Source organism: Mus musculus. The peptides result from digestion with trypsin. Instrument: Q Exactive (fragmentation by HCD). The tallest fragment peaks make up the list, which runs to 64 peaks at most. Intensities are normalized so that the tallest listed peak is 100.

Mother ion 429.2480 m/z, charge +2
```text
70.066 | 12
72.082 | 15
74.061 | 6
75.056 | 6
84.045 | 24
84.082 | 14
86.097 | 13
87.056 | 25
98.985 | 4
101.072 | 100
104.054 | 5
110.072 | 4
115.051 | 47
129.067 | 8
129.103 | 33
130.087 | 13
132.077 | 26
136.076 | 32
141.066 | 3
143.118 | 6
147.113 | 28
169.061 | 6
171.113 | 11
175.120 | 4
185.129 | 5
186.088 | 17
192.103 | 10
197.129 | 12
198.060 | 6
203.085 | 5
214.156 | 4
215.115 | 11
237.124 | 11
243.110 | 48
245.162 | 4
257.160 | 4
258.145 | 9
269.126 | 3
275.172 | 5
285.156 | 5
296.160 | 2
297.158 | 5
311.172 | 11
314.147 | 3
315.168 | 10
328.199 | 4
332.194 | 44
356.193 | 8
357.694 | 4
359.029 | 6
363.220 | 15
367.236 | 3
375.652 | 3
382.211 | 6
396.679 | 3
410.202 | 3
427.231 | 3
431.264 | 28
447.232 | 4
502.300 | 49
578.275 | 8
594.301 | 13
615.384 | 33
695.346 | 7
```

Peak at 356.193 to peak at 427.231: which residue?
The gap is 71.038, which matches alanine (A), residue mass 71.037.

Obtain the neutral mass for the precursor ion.
Subtract 1.00728 from the m/z and multiply the result by 2: 856.481 Da.

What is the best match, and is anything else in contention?
* GGQLAVGQK	0.99

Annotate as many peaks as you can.
m/z 72.082: immonium V
m/z 84.045: immonium Q-NH3
m/z 84.082: immonium K-NH3
m/z 86.097: immonium L/I
m/z 87.056: a2+
m/z 101.072: immonium Q
m/z 115.051: b2+
m/z 129.103: y1-H2O+
m/z 130.087: y1-NH3+
m/z 143.118: internal AV-CO
m/z 147.113: y1+
m/z 171.113: internal AV
m/z 185.129: internal LA
m/z 186.088: internal GQ
m/z 215.115: a3+
m/z 243.110: b3+
m/z 257.160: y2-H2O+
m/z 258.145: y2-NH3+
m/z 275.172: y2+
m/z 285.156: internal VGQ
m/z 315.168: y3-NH3+
m/z 328.199: a4+
m/z 332.194: y3+
m/z 356.193: b4+
m/z 410.202: b5-NH3+
m/z 427.231: b5+
m/z 431.264: y4+
m/z 502.300: y5+
m/z 615.384: y6+